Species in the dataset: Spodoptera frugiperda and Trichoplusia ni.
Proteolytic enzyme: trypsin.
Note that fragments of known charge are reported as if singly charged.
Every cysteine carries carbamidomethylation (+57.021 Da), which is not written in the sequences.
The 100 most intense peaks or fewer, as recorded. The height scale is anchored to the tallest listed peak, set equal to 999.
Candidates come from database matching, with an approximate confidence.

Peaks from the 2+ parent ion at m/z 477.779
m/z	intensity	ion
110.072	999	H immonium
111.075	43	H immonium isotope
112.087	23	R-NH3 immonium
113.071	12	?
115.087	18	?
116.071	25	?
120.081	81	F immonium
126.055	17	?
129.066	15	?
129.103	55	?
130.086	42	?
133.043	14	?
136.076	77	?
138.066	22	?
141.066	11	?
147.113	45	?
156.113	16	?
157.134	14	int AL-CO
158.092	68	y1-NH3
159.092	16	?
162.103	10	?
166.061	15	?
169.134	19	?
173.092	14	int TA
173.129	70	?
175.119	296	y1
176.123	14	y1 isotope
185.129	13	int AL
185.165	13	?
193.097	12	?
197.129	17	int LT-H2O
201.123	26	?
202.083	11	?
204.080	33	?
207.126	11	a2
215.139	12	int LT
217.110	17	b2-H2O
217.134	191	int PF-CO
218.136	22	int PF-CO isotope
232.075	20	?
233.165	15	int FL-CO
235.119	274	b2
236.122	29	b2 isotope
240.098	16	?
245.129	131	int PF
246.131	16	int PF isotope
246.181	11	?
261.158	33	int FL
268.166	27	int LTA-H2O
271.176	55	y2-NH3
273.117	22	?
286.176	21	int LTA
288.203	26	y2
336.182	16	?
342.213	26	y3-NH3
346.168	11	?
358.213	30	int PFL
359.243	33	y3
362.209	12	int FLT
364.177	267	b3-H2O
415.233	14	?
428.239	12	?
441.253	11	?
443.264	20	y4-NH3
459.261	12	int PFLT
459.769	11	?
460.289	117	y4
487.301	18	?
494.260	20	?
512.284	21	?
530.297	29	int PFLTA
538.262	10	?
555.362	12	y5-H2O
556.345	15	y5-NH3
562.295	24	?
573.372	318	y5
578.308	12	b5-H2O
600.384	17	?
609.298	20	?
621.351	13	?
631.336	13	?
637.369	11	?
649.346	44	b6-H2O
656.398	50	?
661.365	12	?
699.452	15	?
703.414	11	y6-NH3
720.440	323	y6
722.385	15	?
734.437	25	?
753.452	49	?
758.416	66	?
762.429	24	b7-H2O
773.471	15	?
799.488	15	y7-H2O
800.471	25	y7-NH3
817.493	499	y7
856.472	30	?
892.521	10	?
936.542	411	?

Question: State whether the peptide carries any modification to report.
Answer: Negative.

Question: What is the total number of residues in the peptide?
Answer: Residue count: 8.

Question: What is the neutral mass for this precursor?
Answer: 953.543 Da [(m/z − 1.00728) × 2].

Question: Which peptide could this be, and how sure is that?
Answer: HPFLTALR
Posterior probability: 99%

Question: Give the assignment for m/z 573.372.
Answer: At m/z 573.372: y5, corresponding to the last 5 residues (LTALR), charge 1+.